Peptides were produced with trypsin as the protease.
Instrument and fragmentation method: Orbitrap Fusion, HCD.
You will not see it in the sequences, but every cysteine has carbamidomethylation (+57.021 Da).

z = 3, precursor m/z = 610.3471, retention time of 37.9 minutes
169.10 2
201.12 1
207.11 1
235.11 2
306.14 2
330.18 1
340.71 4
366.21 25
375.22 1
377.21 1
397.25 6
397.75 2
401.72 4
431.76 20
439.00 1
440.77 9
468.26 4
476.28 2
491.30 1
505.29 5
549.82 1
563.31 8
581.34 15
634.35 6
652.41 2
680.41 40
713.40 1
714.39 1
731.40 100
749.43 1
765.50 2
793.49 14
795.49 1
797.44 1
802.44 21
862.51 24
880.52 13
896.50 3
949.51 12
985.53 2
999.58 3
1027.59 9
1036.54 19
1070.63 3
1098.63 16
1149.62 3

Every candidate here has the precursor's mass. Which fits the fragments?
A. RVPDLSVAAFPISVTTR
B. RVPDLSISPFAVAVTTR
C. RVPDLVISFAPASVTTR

Option C, RVPDLVISFAPASVTTR.

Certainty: 99%
Explained peaks:
| m/z | ion |
|---|---|
| 169.10 | AP internal |
| 201.12 | IS internal |
| 207.11 | SF-CO internal |
| 235.11 | SF internal |
| 306.14 | SFA internal |
| 340.71 | b6++ |
| 366.21 | y7++ |
| 377.21 | y3 |
| 397.25 | b7++ |
| 401.72 | y8++ |
| 431.76 | b8-H2O++ |
| 440.77 | b8++ |
| 468.26 | b4 |
| 476.28 | y4 |
| 505.29 | b9-H2O++ |
| 549.82 | b10++ |
| 563.31 | y5 |
| 581.34 | b5 |
| 634.35 | y6 |
| 652.41 | a6 |
| 680.41 | b6 |
| 713.40 | y7-H2O |
| 731.40 | y7 |
| 765.50 | a7 |
| 793.49 | b7 |
| 802.44 | y8 |
| 862.51 | b8-H2O |
| 880.52 | b8 |
| 949.51 | y9 |
| 1027.59 | b9 |
| 1036.54 | y10 |
| 1070.63 | a10 |
| 1098.63 | b10 |
| 1149.62 | y11 |